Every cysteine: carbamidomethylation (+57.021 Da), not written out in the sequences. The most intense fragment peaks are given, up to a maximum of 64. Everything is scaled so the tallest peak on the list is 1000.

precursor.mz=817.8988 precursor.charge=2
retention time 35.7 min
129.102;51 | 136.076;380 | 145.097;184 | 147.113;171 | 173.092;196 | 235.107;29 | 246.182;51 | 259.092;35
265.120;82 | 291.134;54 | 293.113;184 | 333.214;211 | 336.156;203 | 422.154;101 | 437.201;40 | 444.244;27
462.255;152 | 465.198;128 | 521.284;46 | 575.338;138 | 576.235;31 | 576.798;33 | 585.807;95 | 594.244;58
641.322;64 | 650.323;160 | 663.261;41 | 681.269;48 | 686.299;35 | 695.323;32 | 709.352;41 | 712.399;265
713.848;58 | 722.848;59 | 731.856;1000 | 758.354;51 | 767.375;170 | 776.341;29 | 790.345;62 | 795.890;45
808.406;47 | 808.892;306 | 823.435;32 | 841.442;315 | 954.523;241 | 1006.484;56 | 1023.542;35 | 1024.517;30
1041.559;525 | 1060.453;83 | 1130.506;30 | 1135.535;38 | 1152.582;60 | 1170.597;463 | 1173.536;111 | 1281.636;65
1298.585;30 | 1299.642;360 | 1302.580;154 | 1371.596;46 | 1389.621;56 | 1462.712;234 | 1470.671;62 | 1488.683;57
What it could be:
1) TAYEESLEHLESVK (almost certain, 99%)
Mods: none
Chemical formula: C71H111N17O27
Theoretical neutral mass: 1633.7835 Da
Explained intensity: 93%
Cleavages seen: 13 of 13
Residues the ladder does not order: none
Peak assignments: 129.102 = y1-18 | 136.076 = Y immonium | 145.097 = a2 | 147.113 = y1 | 173.092 = b2 | 235.107 = internal AY | 246.182 = y2 | 259.092 = internal EE | 265.120 = internal YE-28 | 293.113 = internal YE | 333.214 = y3 | 336.156 = b3 | 422.154 = internal YEE | 437.201 = a4 | 444.244 = y4-18 | 462.255 = y4 | 465.198 = b4 | 521.284 = y9^2+ | 575.338 = y5 | 576.235 = b5-18 | 576.798 = y10-18^2+ | 585.807 = y10^2+ | 594.244 = b5 | 641.322 = y11-18^2+ | 650.323 = y11^2+ | 663.261 = b6-18 | 681.269 = b6 | 686.299 = b12-18^2+ | 712.399 = y6 | 722.848 = y12-18^2+ | 731.856 = y12^2+ | 767.375 = y13^2+ | 776.341 = b7-18 | 808.892 = parent-18^2+ | 823.435 = y7-18 | 841.442 = y7 | 954.523 = y8 | 1023.542 = y9-18 | 1041.559 = y9 | 1060.453 = b9 | 1152.582 = y10-18 | 1170.597 = y10 | 1173.536 = b10 | 1281.636 = y11-18 | 1299.642 = y11 | 1302.580 = b11 | 1371.596 = b12-18 | 1389.621 = b12 | 1462.712 = y12 | 1470.671 = b13-18 | 1488.683 = b13

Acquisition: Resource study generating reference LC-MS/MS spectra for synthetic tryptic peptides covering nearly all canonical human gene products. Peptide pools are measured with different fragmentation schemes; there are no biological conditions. Conditions of this sample: run type: standard. Fragmentation used: HCD. The peptides are synthetic standards.